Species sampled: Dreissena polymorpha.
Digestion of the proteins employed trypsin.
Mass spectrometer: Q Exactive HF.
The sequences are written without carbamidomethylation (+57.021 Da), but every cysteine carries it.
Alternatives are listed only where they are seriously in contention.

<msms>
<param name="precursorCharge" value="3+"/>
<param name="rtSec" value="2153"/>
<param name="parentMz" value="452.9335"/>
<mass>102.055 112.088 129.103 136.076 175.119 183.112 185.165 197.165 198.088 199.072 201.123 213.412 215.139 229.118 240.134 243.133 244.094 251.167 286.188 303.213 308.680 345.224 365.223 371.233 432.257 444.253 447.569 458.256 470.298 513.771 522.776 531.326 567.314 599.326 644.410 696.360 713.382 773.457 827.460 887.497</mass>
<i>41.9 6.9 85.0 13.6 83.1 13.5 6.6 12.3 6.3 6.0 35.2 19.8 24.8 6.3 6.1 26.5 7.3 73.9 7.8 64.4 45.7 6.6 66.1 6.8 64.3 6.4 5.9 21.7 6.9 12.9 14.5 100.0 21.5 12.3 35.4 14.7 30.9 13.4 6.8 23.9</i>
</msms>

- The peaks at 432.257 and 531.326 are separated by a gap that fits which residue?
  Gap of 99.069 observed, consistent with residue mass 99.068 for valine (V).

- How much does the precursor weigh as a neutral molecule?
  Neutral mass = 3 × (m/z − 1.00728) = 1355.779 Da.

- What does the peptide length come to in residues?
  11 amino acid residues.

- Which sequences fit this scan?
  KLEVNELVEKR - 99%

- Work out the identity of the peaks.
  y4 = 531.33 | y1 = 175.12 | y2 = 303.21 | y3 = 432.26 | immonium E = 102.06 | y5 = 644.41 | internal EV-CO = 201.12 | b6 = 713.38 | internal LE = 243.13 | internal LE-CO = 215.14 | y7 = 887.50 | b5-NH3 = 567.31 | b6-NH3 = 696.36 | y6 = 773.46 | y2-NH3 = 286.19 | internal NE = 244.09 | immonium R-NH3 = 112.09 | b4 = 470.30 | b3 = 371.23 | y7++ = 444.25 | internal EV = 229.12